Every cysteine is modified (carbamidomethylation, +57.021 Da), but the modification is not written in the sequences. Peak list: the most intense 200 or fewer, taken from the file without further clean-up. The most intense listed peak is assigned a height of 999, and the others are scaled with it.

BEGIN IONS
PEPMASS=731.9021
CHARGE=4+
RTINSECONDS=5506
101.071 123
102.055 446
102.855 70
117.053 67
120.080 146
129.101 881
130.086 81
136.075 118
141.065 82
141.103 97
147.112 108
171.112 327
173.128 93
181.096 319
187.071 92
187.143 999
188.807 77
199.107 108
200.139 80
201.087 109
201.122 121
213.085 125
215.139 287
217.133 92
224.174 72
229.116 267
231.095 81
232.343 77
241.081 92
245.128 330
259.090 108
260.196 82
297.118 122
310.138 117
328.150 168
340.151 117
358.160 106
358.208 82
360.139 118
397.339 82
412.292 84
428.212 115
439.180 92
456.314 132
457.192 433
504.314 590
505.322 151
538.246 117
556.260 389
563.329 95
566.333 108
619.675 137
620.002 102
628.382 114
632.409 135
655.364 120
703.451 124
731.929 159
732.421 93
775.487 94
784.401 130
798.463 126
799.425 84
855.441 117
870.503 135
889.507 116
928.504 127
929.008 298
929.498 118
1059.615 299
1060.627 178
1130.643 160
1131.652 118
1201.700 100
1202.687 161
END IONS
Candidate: TIKLVEGGAEAPTEEVVAAGLDAAKPFIK, probable, 90%
Chemical formula: C132H218N32O42
Precursor error: -3.9 ppm
Bonds covered: 13 of 28
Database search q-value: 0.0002
Order taken from the database: T1-I2, K3-L4, V5-G8, A9-A11, P12-V17, G20-L21, D22-A23, P26-F27
Ion assignments: {"147.112": "y1", "260.196": "y2", "504.314": "y4", "632.409": "y5", "703.451": "y6", "889.507": "y8", "1059.615": "y10", "1130.643": "y11", "1201.700": "y12", "928.504": "y18^2", "215.139": "b2", "456.314": "b4", "798.463": "b8", "129.101": "y1-H2O", "130.086": "y1-NH3", "187.143": "a2", "310.138": "internal PTE-H2O", "328.150": "internal PTE", "358.160": "internal EEV", "358.208": "internal PFI", "360.139": "internal TEE", "457.192": "internal PTEE", "556.260": "internal PTEEV", "102.055": "E immonium", "120.080": "F immonium", "505.322": "y4 M+1", "1060.627": "y10 M+1", "1131.652": "y11 M+1"}

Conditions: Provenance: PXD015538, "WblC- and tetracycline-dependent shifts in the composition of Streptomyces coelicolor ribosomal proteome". The sample comes from Streptomyces coelicolor A3(2). The sample: strain: A3(2); material: 70S ribosome fraction; genotype: wild type; treatment: untreated. Protein digestion was performed with trypsin. Instrument: Q Exactive; fragmentation: HCD.